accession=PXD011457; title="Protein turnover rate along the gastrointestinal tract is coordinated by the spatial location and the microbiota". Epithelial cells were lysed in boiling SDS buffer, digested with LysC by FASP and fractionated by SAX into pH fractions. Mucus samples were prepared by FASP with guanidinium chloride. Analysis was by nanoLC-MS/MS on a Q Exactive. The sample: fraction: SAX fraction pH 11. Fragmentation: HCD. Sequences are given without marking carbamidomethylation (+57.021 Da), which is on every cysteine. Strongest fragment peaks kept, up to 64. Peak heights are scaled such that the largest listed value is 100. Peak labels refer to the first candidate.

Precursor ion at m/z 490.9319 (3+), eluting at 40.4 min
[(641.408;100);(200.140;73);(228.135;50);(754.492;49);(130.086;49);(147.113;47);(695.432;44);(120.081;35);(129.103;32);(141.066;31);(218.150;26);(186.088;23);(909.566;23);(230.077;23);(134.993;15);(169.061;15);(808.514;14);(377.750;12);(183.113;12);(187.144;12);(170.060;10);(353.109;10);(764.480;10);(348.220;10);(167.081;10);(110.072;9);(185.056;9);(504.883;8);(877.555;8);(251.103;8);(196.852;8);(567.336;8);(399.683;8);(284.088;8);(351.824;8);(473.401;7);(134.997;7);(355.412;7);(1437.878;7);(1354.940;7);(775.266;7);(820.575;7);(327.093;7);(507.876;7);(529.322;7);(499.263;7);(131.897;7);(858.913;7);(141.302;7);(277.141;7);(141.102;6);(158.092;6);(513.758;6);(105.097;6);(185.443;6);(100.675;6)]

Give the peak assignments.
147.11 y1 +K, 218.15 y2 +A, 695.43 y6, 348.22 y6^2+, 808.51 y7 +I, 909.57 y8 +T, 186.09 b2 +AN, 129.10 y1-H2O, 130.09 y1-NH3, 200.14 y2-H2O, 169.06 b2-NH3, 284.09 b3-NH3, 158.09 a2, 499.26 internal-FTIH, 110.07 Imm-H, 120.08 Imm-F

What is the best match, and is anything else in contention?
ANDNFTIHRLAAK
Estimated confidence: 0.99

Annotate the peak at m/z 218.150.
mz=218.150; ion=y2; description=the last 2 residues (AK), charge 1+

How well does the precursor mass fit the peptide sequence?
With a calculated m/z of 490.9319, the error comes to 0.0 ppm.

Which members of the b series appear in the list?
b2.